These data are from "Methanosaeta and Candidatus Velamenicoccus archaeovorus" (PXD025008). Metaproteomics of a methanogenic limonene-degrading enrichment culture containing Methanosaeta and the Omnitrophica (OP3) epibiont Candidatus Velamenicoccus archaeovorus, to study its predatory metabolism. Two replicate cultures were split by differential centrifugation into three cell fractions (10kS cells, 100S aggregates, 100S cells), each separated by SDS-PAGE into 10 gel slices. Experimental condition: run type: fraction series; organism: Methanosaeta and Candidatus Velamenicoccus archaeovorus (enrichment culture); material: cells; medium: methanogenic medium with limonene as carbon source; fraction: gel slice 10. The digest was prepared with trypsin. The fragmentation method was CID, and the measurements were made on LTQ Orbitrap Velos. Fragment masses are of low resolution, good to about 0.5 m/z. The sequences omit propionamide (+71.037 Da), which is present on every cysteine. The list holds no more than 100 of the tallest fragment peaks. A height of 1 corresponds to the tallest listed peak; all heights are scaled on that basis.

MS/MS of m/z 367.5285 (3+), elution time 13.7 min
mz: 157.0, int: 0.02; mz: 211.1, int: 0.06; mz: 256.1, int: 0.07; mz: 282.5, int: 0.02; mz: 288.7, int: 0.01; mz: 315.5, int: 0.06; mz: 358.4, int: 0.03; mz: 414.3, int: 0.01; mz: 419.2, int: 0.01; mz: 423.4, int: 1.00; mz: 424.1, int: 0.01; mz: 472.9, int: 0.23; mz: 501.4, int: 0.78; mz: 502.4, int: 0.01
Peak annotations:
256.1	b3
282.5	y8(3+)
423.4	y8(2+)
472.9	y9(2+)
501.4	y10(2+)
Rank 1: VGVPGDKDASR [fairly high]
Elemental formula: C45H77N15O17 | Intensity explained: 90% | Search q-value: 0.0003